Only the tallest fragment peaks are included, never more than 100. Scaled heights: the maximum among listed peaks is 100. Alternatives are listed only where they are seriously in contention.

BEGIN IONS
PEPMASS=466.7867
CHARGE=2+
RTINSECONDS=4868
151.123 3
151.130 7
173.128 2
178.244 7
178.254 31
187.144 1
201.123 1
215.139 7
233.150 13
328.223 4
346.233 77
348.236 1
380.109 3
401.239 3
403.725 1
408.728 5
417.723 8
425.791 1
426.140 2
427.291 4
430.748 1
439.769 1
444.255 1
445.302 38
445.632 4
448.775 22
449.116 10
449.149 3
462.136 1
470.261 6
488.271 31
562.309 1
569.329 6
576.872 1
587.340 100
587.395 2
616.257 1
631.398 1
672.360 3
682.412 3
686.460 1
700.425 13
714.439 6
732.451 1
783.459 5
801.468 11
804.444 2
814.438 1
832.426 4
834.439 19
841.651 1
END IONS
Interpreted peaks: 233.150 [y2 +TL], 346.233 [y3 +L], 445.302 [y4 +V], 631.398 [y6 +SV], 732.451 [y7 +T], 201.123 [b2 +SL], 488.271 [b5 +TSV], 587.340 [b6 +V], 700.425 [b7 +L], 801.468 [b8 +T], 215.139 [y2-H2O], 328.223 [y3-H2O], 427.291 [y4-H2O], 714.439 [y7-H2O], 470.261 [b5-H2O], 569.329 [b6-H2O], 682.412 [b7-H2O], 783.459 [b8-H2O], 173.128 [a2], 401.239 [int. LTSV]
Peptide: SLTSVVLTL
Chance of being right: 0.99
Modifications: none
Molecular formula: C42H77N9O14
Error: -0.2 ppm
Share of listed intensity explained: 69%
Protein match: Probable ATP-dependent RNA helicase DHX40 (DHX40, Q8IX18)
Species: Homo sapiens
Residues whose order the peaks leave open: S1-L2, S4-V5

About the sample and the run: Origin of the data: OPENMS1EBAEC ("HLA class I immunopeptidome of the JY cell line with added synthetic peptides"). Taxonomy: Homo sapiens. Sample details: strain: JY cell line. No enzymatic digestion preceded the measurement of these peptides. These are CID spectra.